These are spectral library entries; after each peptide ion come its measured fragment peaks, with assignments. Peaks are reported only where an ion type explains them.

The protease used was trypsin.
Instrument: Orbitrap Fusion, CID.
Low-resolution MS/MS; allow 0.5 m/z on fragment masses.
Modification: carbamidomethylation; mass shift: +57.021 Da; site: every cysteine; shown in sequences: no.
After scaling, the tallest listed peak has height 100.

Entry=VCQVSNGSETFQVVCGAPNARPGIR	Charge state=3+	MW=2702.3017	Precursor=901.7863
| 260.17 | 6 | [b2]
| 388.12 | 27 | [b3]
| 459.14 | 8 | [a4]
| 487.22 | 17 | [b4]
| 504.80 | 6 | [y10²⁺]
| 584.87 | 13 | [y11²⁺]
| 634.35 | 10 | [y12²⁺]
| 670.36 | 19 | [b6-H2O]
| 748.08 | 5 | [y14²⁺]
| 821.43 | 11 | [y15²⁺]
| 869.12 | 32 | [y24³⁺]
| 936.47 | 5 | [y17²⁺]
| 961.47 | 5 | [b9]
| 980.23 | 15 | [y18²⁺]
| 1008.65 | 26 | [y10 or y19²⁺]
| 1065.72 | 35 | [y20²⁺]
| 1100.21 | 10 | [y21-H2O²⁺]
| 1109.32 | 100 | [y21²⁺]
| 1158.84 | 42 | [y22²⁺]
| 1222.67 | 46 | [y23²⁺]
| 1419.56 | 4 | [b13-NH3]
//
Assignment confidence: very high, 99%